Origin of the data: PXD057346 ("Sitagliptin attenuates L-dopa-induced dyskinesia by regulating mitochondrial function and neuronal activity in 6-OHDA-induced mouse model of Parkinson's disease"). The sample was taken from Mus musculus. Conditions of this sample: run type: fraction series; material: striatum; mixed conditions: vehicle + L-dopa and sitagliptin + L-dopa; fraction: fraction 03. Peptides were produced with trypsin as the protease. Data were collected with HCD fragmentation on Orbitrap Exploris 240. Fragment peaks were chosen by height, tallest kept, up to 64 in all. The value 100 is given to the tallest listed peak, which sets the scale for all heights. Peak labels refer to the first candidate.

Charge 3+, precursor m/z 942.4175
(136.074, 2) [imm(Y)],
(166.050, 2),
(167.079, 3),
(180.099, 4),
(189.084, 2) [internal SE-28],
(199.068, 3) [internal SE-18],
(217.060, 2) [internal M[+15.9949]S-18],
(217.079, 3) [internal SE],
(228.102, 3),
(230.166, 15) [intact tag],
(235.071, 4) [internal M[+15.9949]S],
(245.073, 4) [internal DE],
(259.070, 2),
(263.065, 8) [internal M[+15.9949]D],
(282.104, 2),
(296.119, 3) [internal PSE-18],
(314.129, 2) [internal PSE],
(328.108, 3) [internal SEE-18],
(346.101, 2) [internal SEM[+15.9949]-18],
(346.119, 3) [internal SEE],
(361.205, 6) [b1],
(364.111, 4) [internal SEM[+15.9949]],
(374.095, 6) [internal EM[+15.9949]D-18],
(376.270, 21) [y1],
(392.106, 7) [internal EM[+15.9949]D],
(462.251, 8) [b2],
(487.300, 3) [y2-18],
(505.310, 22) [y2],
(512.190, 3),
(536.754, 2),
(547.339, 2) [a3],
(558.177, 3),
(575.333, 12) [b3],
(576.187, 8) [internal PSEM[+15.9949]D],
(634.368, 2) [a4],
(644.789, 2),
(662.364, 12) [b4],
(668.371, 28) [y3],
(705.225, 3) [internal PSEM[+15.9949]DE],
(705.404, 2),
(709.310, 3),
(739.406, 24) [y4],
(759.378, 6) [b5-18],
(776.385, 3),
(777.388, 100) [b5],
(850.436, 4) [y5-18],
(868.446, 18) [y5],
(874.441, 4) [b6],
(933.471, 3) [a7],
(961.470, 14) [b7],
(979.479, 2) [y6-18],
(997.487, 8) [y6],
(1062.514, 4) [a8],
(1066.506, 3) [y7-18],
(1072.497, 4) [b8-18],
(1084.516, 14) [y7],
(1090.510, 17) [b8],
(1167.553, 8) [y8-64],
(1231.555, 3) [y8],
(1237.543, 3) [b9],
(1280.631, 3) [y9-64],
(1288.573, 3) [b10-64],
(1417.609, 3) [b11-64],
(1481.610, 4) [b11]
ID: [+229.1629]-MTLSDPSEM[+15.9949]DELM[+15.9949]SEEAYEK[+229.1629]
Assignment confidence: 99%
PTMs: a TMT 6/10/11-plex tag on the N-terminus, oxidation on M9, oxidation on M13 and a TMT 6/10/11-plex tag on K20; Matched intensity: 93%; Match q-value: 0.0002; Protein: Glycine cleavage system H protein, mitochondrial (Gcsh, Q91WK5); Taxon: Mus musculus; Measured neutral mass: 2824.231 Da; Order taken from the database: D10-E11